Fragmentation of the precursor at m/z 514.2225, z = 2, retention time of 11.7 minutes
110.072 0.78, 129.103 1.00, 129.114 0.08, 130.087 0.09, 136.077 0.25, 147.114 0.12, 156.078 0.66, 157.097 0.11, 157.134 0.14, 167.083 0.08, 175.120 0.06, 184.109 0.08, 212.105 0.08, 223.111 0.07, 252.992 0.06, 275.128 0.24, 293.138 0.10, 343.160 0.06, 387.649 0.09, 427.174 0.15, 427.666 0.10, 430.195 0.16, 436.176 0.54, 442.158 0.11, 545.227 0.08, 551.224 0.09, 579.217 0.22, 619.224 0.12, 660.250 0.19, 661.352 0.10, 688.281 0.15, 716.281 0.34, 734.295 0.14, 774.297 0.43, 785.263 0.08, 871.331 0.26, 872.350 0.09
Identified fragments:
y1 +H	156.078
y2 +H	293.138
y3 +H	430.195
y4 +D	545.227
y5 +D	660.250
y6 +N	774.297
y6(2+)	387.649
y7 +P	871.331
y7(2+)	436.176
b2 +GV	157.097
b8	872.350
y2-H2O	275.128
y7-H2O(2+)	427.174
y7-NH3(2+)	427.666
a2	129.103
int(PN-CO)	184.109
int(PN)	212.105
int(PNDD)	442.158
int(PNDDH)	579.217
int(PNDDHH)	716.281
Imm-H	110.072
Candidate peptides: {"GVPNDDHHH": "99%"}
PTMs: none; Molecular formula: C42H58N16O15; Calculated mass: 1026.4268 Da; Mass error: +3.6 ppm; Explained intensity: 77%; Bonds covered: 7 of 8; Organism: Saccharomyces cerevisiae; Stretches of unproven order: G1-V2

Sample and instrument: Species sampled: Saccharomyces cerevisiae. Conditions of this sample: material: mitochondria; genotype: wild type; method: Orbitrap Exploris 480, DDA positive mode. Digestion: trypsin. Fragmented using HCD.